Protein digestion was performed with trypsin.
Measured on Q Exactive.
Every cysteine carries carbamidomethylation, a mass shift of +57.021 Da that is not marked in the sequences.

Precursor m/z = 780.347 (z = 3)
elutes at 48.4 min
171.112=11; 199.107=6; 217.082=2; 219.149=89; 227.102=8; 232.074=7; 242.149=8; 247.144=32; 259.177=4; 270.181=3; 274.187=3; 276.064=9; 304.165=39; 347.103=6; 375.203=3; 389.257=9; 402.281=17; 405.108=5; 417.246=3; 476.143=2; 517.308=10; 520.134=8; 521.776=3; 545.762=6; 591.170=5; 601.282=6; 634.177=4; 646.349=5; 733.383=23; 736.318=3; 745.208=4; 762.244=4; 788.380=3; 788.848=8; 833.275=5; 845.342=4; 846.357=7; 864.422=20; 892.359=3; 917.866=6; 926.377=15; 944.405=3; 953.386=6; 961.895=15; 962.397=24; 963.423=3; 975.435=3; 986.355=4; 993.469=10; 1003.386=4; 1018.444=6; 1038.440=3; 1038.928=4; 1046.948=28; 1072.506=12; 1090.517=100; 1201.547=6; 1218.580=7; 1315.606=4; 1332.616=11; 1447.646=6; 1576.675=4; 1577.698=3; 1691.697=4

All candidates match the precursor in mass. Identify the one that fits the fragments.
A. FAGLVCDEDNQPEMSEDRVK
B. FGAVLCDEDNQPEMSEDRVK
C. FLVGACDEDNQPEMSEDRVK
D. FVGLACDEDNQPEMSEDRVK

FVGLACDEDNQPEMSEDRVK, option D.

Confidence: 0.99
Labelled peaks:
m/z 402.281: y3
m/z 517.308: y4
m/z 646.349: y5
m/z 733.383: y6
m/z 864.422: y7
m/z 993.469: y8
m/z 1090.517: y9
m/z 545.762: y9(2+)
m/z 1218.580: y10
m/z 1332.616: y11
m/z 1447.646: y12
m/z 1576.675: y13
m/z 788.848: y13(2+)
m/z 846.357: y14(2+)
m/z 926.377: y15(2+)
m/z 961.895: y16(2+)
m/z 1018.444: y17(2+)
m/z 1046.948: y18(2+)
m/z 247.144: b2
m/z 304.165: b3
m/z 417.246: b4
m/z 1072.506: y9-H2O
m/z 1201.547: y10-NH3
m/z 601.282: y10-NH3(2+)
m/z 917.866: y15-NH3(2+)
m/z 953.386: y16-NH3(2+)
m/z 219.149: a2
m/z 389.257: a4
m/z 171.112: int GL
m/z 199.107: int PE-CO
m/z 217.082: int SE
m/z 227.102: int PE
m/z 232.074: int AC
m/z 242.149: int GLA
m/z 270.181: int VGL
m/z 276.064: int CD
m/z 347.103: int ACD
m/z 405.108: int CDE
m/z 476.143: int ACDE
m/z 520.134: int CDED
m/z 962.397: y16(2+) M+1